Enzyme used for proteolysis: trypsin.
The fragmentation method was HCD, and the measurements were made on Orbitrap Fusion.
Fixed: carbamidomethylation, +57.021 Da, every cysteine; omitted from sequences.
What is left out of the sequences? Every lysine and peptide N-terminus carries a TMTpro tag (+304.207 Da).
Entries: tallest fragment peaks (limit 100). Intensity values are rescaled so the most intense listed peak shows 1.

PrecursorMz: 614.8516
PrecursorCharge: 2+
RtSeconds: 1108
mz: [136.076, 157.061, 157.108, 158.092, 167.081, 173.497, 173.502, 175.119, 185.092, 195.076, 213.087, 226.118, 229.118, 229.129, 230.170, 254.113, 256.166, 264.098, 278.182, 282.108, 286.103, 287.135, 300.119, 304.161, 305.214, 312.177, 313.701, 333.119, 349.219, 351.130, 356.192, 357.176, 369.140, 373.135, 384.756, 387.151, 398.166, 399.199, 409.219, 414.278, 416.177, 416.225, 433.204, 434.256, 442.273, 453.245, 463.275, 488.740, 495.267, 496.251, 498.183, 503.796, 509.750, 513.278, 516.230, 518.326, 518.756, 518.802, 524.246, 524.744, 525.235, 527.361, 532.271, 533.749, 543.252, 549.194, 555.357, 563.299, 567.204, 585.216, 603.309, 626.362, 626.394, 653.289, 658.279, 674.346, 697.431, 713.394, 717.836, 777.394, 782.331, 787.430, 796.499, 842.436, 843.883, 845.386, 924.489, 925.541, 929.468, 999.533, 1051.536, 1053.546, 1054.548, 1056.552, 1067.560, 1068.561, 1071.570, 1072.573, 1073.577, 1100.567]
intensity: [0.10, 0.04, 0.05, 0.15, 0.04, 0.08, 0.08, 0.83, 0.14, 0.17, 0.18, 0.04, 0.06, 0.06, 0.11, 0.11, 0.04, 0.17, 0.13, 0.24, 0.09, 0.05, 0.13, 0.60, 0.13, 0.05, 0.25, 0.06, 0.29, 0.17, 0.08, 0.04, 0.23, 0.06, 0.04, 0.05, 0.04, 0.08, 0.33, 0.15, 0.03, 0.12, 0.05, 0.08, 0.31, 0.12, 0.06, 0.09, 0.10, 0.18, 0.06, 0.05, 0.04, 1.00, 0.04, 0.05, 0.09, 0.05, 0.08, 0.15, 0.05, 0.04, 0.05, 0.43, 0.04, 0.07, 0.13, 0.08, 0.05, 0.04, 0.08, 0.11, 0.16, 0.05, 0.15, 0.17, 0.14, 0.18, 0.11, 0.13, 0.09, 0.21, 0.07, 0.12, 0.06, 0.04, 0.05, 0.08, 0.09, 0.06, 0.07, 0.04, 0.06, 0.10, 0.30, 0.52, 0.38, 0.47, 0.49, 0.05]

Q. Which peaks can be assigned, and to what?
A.
y1-H2O: 157.11
y1-NH3: 158.09
y1: 175.12
internal LAA: 256.17
y2-NH3: 287.14
y2: 304.16
whole tag: 305.21
b4 2+: 349.22
a1: 414.28
y3-NH3: 416.18
y3: 433.20
b1: 442.27
b6 2+: 463.28
a2: 527.36
y4: 532.27
b2: 555.36
y5: 603.31
b3: 626.39
y6: 674.35
b4: 697.43
y7: 787.43
b5: 796.50
b6: 925.54

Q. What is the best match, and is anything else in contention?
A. {"HLAAVEER": "99%"}

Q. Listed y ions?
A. y1, y2, y3, y4, y5, y6 and y7.